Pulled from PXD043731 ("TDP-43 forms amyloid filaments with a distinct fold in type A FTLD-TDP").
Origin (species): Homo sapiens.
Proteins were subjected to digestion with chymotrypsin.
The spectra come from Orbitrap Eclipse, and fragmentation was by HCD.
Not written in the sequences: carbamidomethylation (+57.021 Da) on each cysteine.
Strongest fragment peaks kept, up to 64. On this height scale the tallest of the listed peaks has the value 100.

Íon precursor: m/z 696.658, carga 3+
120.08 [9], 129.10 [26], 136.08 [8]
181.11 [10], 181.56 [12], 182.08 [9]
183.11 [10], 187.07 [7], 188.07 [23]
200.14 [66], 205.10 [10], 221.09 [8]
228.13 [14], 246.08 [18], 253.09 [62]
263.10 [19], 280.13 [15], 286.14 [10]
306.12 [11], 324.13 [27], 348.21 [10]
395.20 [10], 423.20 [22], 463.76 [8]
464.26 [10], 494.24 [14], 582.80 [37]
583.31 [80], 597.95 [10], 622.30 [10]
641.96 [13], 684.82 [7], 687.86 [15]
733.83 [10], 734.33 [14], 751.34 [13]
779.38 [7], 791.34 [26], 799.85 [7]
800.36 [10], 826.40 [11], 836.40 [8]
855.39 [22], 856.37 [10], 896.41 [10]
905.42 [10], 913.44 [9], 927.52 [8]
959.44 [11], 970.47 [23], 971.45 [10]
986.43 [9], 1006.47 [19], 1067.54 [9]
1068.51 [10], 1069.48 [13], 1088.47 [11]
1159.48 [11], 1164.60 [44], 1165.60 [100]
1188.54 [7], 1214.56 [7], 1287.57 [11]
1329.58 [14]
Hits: {"HDAVAQEGQCRVDDKVNF": "confident, 99%"}
Formula: C86H134N28O31S; Matched intensity: 28%; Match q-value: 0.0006; Protein: Ubiquitin carboxyl-terminal hydrolase isozyme L1 (UCHL1, P09936); Protein positions: 143-160; Measured neutral mass: 2086.952 Da; Termini: one end was not made by the enzyme
Explained peaks: immonium F at 120.08; b2+ at 253.09; y2-NH3+ at 263.10; y2+ at 280.13; internal DAV at 286.14; b3-H2O+ at 306.12; b3+ at 324.13; a4+ at 395.20; b4+ at 423.20; b5+ at 494.24; b6+ at 622.30; b13++ at 733.83; b13++ M+1 at 734.33; b7+ at 751.34; b14++ at 791.34; b15++ at 855.39; b16-NH3++ at 896.41